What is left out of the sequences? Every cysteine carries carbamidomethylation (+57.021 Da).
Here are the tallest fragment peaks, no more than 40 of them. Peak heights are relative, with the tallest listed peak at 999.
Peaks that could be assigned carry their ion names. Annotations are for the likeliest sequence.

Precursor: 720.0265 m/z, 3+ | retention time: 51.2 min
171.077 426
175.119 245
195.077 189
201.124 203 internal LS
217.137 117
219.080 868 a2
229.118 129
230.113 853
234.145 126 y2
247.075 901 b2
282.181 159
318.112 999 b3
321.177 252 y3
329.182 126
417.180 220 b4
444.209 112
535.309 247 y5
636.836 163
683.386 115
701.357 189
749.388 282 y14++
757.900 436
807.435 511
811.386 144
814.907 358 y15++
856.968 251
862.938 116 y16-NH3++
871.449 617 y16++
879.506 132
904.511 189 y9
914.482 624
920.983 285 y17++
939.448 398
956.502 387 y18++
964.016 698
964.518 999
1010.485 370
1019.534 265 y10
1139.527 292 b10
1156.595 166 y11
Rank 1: DMAVLMNLNHN[+0.9840]GQAITLSSK
Chance of being right: 0.98
Modifications: deamidation on N11; Chemical formula: C90H152N26O31S2; Theoretical neutral mass: 2157.0558 Da; Precursor mass error: +0.9 ppm; Intensity explained: 48%; Bonds covered: 11 of 19; Stretches of unproven order: D1-M2, N7-N9, G12-I15, T16-L17, S19-K20

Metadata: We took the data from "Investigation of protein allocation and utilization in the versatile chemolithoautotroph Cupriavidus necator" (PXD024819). Organism of origin: Cupriavidus necator H16. Recorded for this sample: strain: H16 (DSM 428); genome: GCA_000009285.2; material: whole cells; setting: chemostat steady state; medium: minimal medium, ammonium limitation (fructose carbon source); dilution rate: 0.20 per hour. Proteins were proteolysed with trypsin. Note that the data were acquired on Q Exactive HF with HCD fragmentation.